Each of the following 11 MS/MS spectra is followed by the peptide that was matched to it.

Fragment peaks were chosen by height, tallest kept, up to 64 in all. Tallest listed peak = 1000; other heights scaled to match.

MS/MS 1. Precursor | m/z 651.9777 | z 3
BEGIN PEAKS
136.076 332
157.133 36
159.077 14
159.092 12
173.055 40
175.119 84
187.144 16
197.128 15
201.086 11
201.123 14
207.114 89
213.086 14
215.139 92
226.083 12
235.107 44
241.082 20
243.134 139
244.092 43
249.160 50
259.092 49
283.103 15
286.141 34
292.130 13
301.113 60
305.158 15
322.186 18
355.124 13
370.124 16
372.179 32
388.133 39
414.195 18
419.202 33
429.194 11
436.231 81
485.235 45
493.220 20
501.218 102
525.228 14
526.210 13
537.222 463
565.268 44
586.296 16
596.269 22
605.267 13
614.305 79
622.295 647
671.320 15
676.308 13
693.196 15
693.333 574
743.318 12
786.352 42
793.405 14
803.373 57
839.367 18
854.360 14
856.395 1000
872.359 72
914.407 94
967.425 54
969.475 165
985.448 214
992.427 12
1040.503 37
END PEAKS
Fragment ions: y1 (175.12), y2 (322.19), y3 (436.23), y4 (565.27), y5 (622.30), y6 (693.33), y7 (856.40), y8 (969.48), y8^2+ (485.24), y9 (1040.50), b2 (243.13), b3 (372.18), b4 (501.22), b5 (614.31), b6 (671.32), b7 (786.35), b8 (914.41), b9 (985.45), y2-NH3 (305.16), y3-NH3 (419.20), y5-NH3 (605.27), y6-NH3 (676.31), y7-NH3 (839.37), b9-H2O (967.43), a2 (215.14), GD internal (173.06), YA-CO internal (207.11), YA internal (235.11), EE-H2O internal (241.08), DQ internal (244.09), EE internal (259.09), LGD internal (286.14), YAG internal (292.13), GDQ internal (301.11), EEE-H2O internal (370.12), EEE internal (388.13), LGDQ internal (414.20), imm(Y) (136.08)
Best candidate: IEEELGDQAIYAGENFR
Est. probability: 99%
Mods: none
Elemental formula: C85H128N22O31
Mass error: -0.2 ppm
Explained intensity: 82%
Bond coverage: 15 of 16
Species: Verticillium dahliae

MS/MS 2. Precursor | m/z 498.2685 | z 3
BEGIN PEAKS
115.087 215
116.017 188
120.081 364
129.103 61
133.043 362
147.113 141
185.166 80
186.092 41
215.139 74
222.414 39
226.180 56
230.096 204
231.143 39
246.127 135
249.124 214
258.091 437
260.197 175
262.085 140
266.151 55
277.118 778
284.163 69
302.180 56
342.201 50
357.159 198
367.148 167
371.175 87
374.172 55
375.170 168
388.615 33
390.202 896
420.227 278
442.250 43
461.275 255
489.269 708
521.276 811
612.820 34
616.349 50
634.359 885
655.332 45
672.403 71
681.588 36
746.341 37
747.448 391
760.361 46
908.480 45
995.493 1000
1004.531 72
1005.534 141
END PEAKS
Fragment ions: y1 (147.11), y2 (260.20), y3 (420.23), y4 (521.28), y5 (634.36), y6 (747.45), y8 (1004.53), b2 (277.12), b3 (390.20), b4 (489.27), y1-H2O (129.10), y5-H2O (616.35), a2 (249.12), a4 (461.28), LT internal (215.14), PC[+57.0215]-CO internal (230.10), PC[+57.0215] internal (258.09), TC[+57.0215] internal (262.09), EIV internal (342.20), VPC[+57.0215] internal (357.16), PC[+57.0215]L internal (371.18), LTC[+57.0215] internal (375.17), imm(F) (120.08), imm(C(cam)) (133.04)
Best candidate: FEIVPC[+57.0215]LLTC[+57.0215]LK
Est. probability: 99%
Mods: carbamidomethylation on C6 and carbamidomethylation on C10
Elemental formula: C68H113N15O18S2
Mass error: +0.5 ppm
Explained intensity: 74%
Bond coverage: 9 of 11

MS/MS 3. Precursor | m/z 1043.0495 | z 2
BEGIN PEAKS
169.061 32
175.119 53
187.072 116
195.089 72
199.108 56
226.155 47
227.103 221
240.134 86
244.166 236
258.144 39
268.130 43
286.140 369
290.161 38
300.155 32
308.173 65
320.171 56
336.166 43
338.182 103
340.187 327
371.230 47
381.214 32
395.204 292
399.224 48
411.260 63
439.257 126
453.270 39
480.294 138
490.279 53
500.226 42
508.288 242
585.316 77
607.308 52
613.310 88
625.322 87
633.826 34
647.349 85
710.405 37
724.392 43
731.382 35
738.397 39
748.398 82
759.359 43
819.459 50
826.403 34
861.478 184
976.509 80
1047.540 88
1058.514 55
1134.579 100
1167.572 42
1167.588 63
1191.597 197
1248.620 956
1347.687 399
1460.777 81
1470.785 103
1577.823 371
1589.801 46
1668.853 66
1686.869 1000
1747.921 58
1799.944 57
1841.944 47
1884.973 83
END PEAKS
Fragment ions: y2 (244.17), y7 (819.46), y14 (1577.82), y16 (1747.92), y17 (1884.97), b3 (338.18), b4 (395.20), b5 (508.29), b11 (1167.57), b12^2+ (633.83), b17 (1841.94), y2-H2O (226.16), b3-H2O (320.17), b5-H2O (490.28), b12-NH3^2+ (625.32), a5 (480.29), ALD internal (300.16), LHG internal (308.17), VALD internal (399.22)
Best candidate: SLHGLPGDYNLVALDYLPK
Est. probability: 90%
Mods: none
Elemental formula: C97H149N23O28
Mass error: -4.7 ppm
Explained intensity: 26%
Bond coverage: 7 of 18
Species: Verticillium dahliae

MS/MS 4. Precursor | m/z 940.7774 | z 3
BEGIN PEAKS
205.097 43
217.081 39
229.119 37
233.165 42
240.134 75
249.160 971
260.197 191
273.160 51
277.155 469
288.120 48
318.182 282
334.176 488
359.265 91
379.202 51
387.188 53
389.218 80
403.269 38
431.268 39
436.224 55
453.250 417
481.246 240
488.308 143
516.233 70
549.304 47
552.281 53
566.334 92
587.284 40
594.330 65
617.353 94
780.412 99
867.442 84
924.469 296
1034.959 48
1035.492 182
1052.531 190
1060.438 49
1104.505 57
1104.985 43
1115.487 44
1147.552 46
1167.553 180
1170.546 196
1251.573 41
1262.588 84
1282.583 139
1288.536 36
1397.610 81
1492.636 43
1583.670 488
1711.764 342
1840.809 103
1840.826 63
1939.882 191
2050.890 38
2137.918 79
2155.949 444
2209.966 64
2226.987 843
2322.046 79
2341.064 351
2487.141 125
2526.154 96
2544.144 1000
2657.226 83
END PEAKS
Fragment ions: y2 (260.20), y3 (359.27), y4 (488.31), y5 (617.35), y6 (780.41), y7 (867.44), y8 (924.47), y9 (1052.53), y10 (1167.55), y11 (1282.58), y12 (1397.61), y14 (1583.67), y15 (1711.76), y16 (1840.81), y17 (1939.88), y18^2+ (1034.96), y19 (2155.95), y20 (2226.99), y21^2+ (1170.55), y22 (2487.14), y23 (2544.14), y24 (2657.23), b2 (277.16), b3 (334.18), b4 (481.25), b5 (594.33), y9-NH3 (1035.49), y18-H2O (2050.89), y19-H2O (2137.92), y20-NH3 (2209.97), y20-H2O^2+ (1104.99), y21-H2O (2322.05), y23-H2O (2526.15), a2 (249.16), a4 (453.25), a5 (566.33), GF internal (205.10), SE internal (217.08), EV internal (229.12), ASE internal (288.12), LGF internal (318.18), ASEV internal (387.19), GFIA internal (389.22), LGFI internal (431.27)
Best candidate: YLGFIASEVEKGEDDDQGSYEEVLK
Est. probability: 99%
Mods: none
Elemental formula: C124H186N28O47
Mass error: +2.8 ppm
Explained intensity: 88%
Bond coverage: 22 of 24

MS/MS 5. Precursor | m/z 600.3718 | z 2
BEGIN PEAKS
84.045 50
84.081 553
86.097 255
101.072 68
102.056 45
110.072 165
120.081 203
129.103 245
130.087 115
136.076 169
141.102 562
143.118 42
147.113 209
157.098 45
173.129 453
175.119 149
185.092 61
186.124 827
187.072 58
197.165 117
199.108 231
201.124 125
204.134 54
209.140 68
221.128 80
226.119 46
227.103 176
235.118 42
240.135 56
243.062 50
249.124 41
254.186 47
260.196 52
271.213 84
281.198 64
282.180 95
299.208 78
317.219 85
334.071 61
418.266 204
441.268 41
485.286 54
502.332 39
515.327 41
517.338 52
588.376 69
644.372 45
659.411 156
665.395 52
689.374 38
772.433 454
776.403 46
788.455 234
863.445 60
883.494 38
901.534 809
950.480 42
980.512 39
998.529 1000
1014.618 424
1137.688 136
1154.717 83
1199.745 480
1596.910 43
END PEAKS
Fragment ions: y1 (147.11), y2 (260.20), y3 (317.22), y5 (517.34), y6 (588.38), y7 (659.41), y1-H2O (129.10), y1-NH3 (130.09), y3-H2O (299.21), b7-H2O (665.40), a2 (201.12), parent (1199.75), imm(K-NH3) (84.08), imm(L/I) (86.10)
Best candidate: DLLAKAASLGIK
Est. probability: 90%
Mods: none
Elemental formula: C54H98N14O16
Mass error: +0.4 ppm
Explained intensity: 24%
Bond coverage: 6 of 11

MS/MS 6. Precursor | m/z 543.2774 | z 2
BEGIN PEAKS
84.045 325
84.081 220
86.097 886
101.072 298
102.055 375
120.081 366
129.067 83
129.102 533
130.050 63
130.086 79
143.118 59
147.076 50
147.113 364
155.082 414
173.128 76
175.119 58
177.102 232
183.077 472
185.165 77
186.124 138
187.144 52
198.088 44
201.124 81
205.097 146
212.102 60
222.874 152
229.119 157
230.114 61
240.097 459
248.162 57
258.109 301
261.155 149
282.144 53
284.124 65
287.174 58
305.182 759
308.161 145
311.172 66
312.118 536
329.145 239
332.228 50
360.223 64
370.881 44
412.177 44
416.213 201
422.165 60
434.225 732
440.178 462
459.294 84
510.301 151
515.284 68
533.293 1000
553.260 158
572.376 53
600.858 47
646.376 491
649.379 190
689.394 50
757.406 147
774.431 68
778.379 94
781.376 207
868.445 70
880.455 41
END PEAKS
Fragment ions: y1 (147.11), y2 (248.16), y3 (305.18), y4 (434.23), y5 (533.29), y6 (646.38), y7 (774.43), b2 (183.08), b3 (312.12), b4 (440.18), b5 (553.26), b7 (781.38), y1-H2O (129.10), y1-NH3 (130.09), y3-H2O (287.17), y4-H2O (416.21), y5-H2O (515.28), y7-NH3 (757.41), b4-H2O (422.17), a1 (84.05), a2 (155.08), a3 (284.12), VE-CO internal (201.12), VE internal (229.12), EQ-CO internal (230.11), EQ-H2O internal (240.10), EQ internal (258.11), AEQ internal (329.15), imm(K-NH3) (84.08), imm(L/I) (86.10), imm(Q) (101.07), imm(E) (102.06)
Best candidate: [-17.0265]-QAEQIVEGTK
Est. probability: 99%
Mods: cyclisation to pyroglutamate on the N-terminus
Elemental formula: C46H76N12O18
Mass error: +0.2 ppm
Explained intensity: 77%
Bond coverage: 8 of 9

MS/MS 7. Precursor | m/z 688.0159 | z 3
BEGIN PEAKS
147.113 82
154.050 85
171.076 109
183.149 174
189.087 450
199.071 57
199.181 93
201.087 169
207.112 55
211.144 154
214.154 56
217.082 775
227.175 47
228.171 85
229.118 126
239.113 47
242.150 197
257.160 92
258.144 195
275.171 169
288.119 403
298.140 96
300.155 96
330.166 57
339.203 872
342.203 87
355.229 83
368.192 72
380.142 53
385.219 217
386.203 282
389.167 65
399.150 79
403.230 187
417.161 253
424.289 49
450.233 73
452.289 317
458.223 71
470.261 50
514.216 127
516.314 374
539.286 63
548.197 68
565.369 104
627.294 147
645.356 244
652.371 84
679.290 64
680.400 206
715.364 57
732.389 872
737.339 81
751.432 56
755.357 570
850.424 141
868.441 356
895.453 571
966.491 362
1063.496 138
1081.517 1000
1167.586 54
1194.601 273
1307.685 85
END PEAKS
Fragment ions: y1 (147.11), y2 (275.17), y3 (403.23), y4 (516.31), y5 (645.36), y6 (732.39), y7 (895.45), y8 (966.49), y9 (1081.52), y10 (1194.60), y11 (1307.69), b2 (217.08), b3 (288.12), b4 (417.16), b5 (514.22), b6 (627.29), b7 (755.36), b8 (868.44), b11 (1167.59), y2-H2O (257.16), y2-NH3 (258.14), y3-H2O (385.22), y3-NH3 (386.20), y6-NH3 (715.36), b2-H2O (199.07), b4-H2O (399.15), b8-H2O (850.42), a2 (189.09), a4 (389.17), PL-CO internal (183.15), LI-CO internal (199.18), EA internal (201.09), PL internal (211.14), LQ-CO internal (214.15), LI internal (227.18), ID internal (229.12), LQ internal (242.15), AEP internal (298.14), IDA internal (300.16), SEL internal (330.17), PLQ internal (339.20), LID internal (342.20), YSE internal (380.14), PLQL internal (452.29), SELQ internal (458.22), QLID internal (470.26), PLQLI internal (565.37), PLQLID internal (680.40)
Best candidate: SEAEPLQLIDAYSELQQK
Est. probability: 99%
Mods: none
Elemental formula: C90H144N22O33
Mass error: -0.4 ppm
Explained intensity: 91%
Bond coverage: 16 of 17

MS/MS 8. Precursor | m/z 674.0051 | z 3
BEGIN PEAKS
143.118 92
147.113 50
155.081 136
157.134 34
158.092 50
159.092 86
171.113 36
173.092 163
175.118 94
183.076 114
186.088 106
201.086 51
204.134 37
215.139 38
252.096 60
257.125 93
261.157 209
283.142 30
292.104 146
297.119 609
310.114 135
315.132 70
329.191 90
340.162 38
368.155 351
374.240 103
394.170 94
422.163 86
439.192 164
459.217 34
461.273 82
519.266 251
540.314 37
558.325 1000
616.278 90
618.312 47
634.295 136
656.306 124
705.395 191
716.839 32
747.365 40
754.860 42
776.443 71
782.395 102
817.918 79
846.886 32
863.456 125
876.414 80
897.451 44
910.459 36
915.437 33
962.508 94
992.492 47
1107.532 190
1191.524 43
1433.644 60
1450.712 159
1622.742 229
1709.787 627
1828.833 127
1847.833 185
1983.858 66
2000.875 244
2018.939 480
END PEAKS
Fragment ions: y1 (147.11), y2 (204.13), y3 (261.16), y4 (374.24), y5 (461.27), y6 (558.33), y7 (705.40), y8 (776.44), y9 (863.46), y10 (992.49), y11 (1107.53), y12^2+ (618.31), y14 (1450.71), y15^2+ (782.40), y16^2+ (817.92), y18^2+ (910.46), b2 (201.09), b3 (315.13), y6-H2O (540.31), b2-H2O (183.08), b3-H2O (297.12), b4-H2O (368.16), b5-H2O (439.19), a2 (173.09), LG-CO internal (143.12), AN-CO internal (158.09), LG internal (171.11), AN internal (186.09), ANA internal (257.13), NTKD internal (459.22)
Best candidate: EANAAINTKDESAFPSLGGK
Est. probability: 99%
Mods: none
Elemental formula: C86H138N24O32
Mass error: +1.3 ppm
Explained intensity: 52%
Bond coverage: 17 of 19
Species: Verticillium dahliae

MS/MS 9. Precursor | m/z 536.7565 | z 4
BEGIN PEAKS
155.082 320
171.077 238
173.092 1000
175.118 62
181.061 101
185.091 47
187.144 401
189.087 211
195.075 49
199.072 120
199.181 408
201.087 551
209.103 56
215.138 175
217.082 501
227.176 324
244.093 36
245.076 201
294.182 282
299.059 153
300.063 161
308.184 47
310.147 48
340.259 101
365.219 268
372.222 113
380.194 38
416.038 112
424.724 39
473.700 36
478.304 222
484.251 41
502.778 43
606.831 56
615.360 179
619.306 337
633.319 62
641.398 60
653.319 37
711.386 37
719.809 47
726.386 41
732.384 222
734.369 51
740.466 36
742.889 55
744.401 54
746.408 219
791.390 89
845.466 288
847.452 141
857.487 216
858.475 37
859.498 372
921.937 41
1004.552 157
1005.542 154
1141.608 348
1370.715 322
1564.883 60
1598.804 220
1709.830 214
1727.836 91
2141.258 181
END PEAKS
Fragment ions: y2 (294.18), y3 (365.22), y4 (478.30), y5 (615.36), y5^2+ (308.18), y6 (744.40), y7 (857.49), y8 (1004.55), y8^2+ (502.78), y9 (1141.61), y10^2+ (606.83), y12 (1370.72), y13^2+ (742.89), y14 (1598.80), y15 (1727.84), y16^2+ (921.94), b2 (201.09), y6-H2O (726.39), y13-NH3^2+ (734.37), y14-NH3^2+ (791.39), y15-H2O (1709.83), a2 (173.09), TD-CO internal (189.09), TD-H2O internal (199.07), AH internal (209.10), TD internal (217.08), EN internal (244.09), DE internal (245.08), LEH internal (380.19)
Best candidate: AETDENNGTAHFLEHLAFK
Est. probability: 99%
Mods: none
Elemental formula: C94H138N26O32
Mass error: -0.1 ppm
Explained intensity: 52%
Bond coverage: 15 of 18
Species: Verticillium dahliae

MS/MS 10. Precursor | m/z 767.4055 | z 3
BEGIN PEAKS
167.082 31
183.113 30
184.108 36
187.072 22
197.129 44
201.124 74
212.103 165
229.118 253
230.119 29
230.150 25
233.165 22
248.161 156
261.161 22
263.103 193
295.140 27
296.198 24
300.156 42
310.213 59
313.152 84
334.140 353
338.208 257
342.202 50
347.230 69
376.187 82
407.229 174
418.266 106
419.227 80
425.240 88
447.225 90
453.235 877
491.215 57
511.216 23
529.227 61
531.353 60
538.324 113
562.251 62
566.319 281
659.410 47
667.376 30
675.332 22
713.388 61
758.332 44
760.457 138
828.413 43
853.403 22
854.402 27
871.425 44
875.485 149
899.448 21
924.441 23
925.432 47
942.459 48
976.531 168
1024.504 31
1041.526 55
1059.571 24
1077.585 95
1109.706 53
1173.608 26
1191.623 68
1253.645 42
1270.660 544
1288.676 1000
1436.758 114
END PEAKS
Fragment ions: y2 (248.16), y3 (347.23), y4 (418.27), y5 (531.35), y6 (659.41), y7 (760.46), y8 (875.49), y9 (976.53), y10 (1077.59), y11 (1191.62), y12 (1288.68), b3 (338.21), b4 (453.24), b5 (566.32), b6 (713.39), b7 (828.41), b8 (899.45), y2-H2O (230.15), y4-NH3^2+ (201.12), y10-H2O (1059.57), y11-H2O (1173.61), y12-H2O (1270.66), a2 (197.13), a3 (310.21), a4 (425.24), a5 (538.32), PN-CO internal (184.11), DA internal (187.07), PN internal (212.10), LD internal (229.12), LF-CO internal (233.17), LF internal (261.16), FD internal (263.10), PNT-H2O internal (295.14), DAI internal (300.16), PNT internal (313.15), FDA internal (334.14), LLD internal (342.20), DLF internal (376.19), LFDA internal (447.23), DLFD internal (491.22), PNTTD internal (529.23)
Best candidate: [-17.0265]-QLLDLFDAIPNTTDTQIAVTK
Est. probability: 99%
Mods: cyclisation to pyroglutamate on the N-terminus
Elemental formula: C103H166N24O35
Mass error: -0.0 ppm
Explained intensity: 85%
Bond coverage: 17 of 20
Species: Verticillium dahliae

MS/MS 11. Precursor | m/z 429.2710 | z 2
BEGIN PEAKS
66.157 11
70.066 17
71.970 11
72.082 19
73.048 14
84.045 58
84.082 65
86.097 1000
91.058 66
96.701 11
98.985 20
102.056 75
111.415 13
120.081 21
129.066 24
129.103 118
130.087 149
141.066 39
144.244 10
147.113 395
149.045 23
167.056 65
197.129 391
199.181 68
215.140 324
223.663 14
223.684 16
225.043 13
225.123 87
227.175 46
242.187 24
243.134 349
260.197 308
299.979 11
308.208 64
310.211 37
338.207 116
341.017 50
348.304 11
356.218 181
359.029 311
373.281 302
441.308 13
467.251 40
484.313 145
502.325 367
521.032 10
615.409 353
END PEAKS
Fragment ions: y1 (147.11), y2 (260.20), y3 (373.28), y4 (502.33), y5 (615.41), y5^2+ (308.21), b2 (243.13), b3 (356.22), y1-H2O (129.10), y1-NH3 (130.09), y2-H2O (242.19), y4-H2O (484.31), b2-H2O (225.12), b3-H2O (338.21), b4-H2O (467.25), a1 (102.06), a2 (215.14), LL-CO internal (199.18), LL internal (227.18), imm(E-H2O) (84.05), imm(K-NH3) (84.08), imm(L/I) (86.10)
Best candidate: ELLELLK
Est. probability: 90%
Runners-up: EILEIIK - 10%
The I/L forms fit the peaks equally well.
Mods: none
Elemental formula: C40H72N8O12
Mass error: +0.6 ppm
Explained intensity: 79%
Bond coverage: 5 of 6

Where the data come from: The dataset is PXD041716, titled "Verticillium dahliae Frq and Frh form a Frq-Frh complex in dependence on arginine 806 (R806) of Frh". The sample originates from Verticillium dahliae JR2. Protease for the digest: trypsin. The spectra were recorded on Q Exactive HF. Note that fragments of known charge are reported as if singly charged.